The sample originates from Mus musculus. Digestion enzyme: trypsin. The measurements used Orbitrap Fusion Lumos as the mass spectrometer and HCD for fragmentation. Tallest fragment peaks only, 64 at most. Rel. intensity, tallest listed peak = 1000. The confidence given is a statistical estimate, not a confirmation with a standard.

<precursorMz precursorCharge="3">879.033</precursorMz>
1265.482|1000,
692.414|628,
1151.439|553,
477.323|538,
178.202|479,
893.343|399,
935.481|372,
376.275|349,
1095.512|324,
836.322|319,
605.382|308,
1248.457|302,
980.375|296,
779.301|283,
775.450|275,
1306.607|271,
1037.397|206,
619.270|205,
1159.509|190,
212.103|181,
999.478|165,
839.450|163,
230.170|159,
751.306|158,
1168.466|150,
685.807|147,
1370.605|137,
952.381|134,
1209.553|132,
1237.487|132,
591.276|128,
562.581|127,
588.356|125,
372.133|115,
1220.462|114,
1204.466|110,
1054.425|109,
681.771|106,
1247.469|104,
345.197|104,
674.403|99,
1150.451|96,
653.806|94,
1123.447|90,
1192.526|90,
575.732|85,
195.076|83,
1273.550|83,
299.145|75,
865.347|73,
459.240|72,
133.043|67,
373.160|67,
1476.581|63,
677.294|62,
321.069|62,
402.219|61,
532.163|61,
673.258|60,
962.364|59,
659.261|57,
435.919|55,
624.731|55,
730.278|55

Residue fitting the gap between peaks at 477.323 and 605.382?
The residue mass of glutamine (Q) is 128.059, which matches the gap of 128.059.

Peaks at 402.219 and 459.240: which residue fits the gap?
The interval measures 57.021 and matches glycine (G), residue mass 57.021.

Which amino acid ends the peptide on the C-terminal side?
K, lysine.

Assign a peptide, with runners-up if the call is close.
1) (tmt)-DGGC(cam)C(cam)GGSGNNPNC(cam)C(cam)M(ox)SQTK(tmt) (99%)

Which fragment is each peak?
{"1265.48": "b11", "692.41": "y4", "1151.44": "b10", "477.32": "y2", "893.34": "b7", "935.48": "y6-CH4SO", "376.28": "y1", "1095.51": "y7-CH4SO", "836.32": "b6", "605.38": "y3", "1248.46": "b11-NH3", "980.38": "b8", "779.30": "b5", "775.45": "y5-CH4SO", "1306.61": "y9-CH4SO", "1037.40": "b9", "619.27": "b4", "1159.51": "y7", "212.10": "int(NP)", "999.48": "y6", "839.45": "y5", "230.17": "tag ion", "751.31": "a5", "685.81": "y9 2+", "1370.61": "y9", "952.38": "a8", "1209.55": "y8-CH4SO", "1237.49": "a11", "591.28": "a4", "588.36": "y3-NH3", "372.13": "int(PNC(cam))", "1247.47": "b11-H2O", "345.20": "b1", "674.40": "y4-H2O", "653.81": "y9-CH4SO 2+", "1123.45": "a10", "1273.55": "y8", "865.35": "a7", "459.24": "b3", "133.04": "imm. C(cam)", "1476.58": "b13", "677.29": "y9-NH3 2+", "321.07": "int(C(cam)C(cam))", "402.22": "b2", "532.16": "int(PNC(cam)C(cam))", "962.36": "b8-H2O"}

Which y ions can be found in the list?
y1, y2, y3, y4, y5, y6, y7, y8 and y9.

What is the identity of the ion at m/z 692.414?
m/z 692.414 is due to y4, that is, the last 4 residues (SQTK), charge 1+.

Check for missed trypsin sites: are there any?
No missed sites.

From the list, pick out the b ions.
b1, b2, b3, b4, b5, b6, b7, b8, b9, b10, b11 and b13.